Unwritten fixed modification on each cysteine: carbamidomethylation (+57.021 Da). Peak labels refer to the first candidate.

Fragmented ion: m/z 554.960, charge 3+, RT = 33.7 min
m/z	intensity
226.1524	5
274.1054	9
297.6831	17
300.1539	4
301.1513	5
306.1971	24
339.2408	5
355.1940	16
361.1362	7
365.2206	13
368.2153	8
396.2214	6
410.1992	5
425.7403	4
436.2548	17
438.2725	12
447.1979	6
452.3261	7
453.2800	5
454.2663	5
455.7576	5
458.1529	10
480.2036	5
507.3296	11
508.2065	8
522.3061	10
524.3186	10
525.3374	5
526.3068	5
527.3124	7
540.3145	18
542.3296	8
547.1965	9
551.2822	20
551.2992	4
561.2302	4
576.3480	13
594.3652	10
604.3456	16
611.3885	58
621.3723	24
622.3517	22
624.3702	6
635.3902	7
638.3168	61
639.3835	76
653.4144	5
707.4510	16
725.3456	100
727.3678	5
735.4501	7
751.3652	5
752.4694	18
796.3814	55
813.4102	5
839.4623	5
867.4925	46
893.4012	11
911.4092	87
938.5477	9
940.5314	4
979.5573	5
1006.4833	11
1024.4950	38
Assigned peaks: 365.2206 is y3, 436.2548 is y4, 551.2822 is y5, 638.3168 is y6, 725.3456 is y7, 796.3814 is y8, 911.4092 is y9, 1024.4950 is y10, 226.1524 is b2, 339.2408 is b3, 453.2800 is b4, 540.3145 is b5, 639.3835 is b6, 752.4694 is b7, 867.4925 is b8, 893.4012 is y9-18, 447.1979 is y9-18^2, 1006.4833 is y10-18, 522.3061 is b5-18, 621.3723 is b6-18, 622.3517 is b6-17, 735.4501 is b7-17, 425.7403 is b8-17^2, 611.3885 is a6, 274.1054 is DAS internal, 300.1539 is IDA internal, 301.1513 is NSV internal, 361.1362 is DASS internal
Proposed peptide: PKLNSVIDASSDAFAK
Certainty: 0.99
PTMs: none | Elemental formula: C73H119N19O25 | Calculated mass: 1661.8625 Da | Cleavages seen: 12 of 15

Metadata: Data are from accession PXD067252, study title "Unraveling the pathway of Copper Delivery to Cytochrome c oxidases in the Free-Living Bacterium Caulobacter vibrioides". The sample was prepared from Caulobacter vibrioides NA1000. Sample details: strain: NA1000; material: whole cells. Proteolysis was carried out with trypsin. The instrument was timsTOF Pro.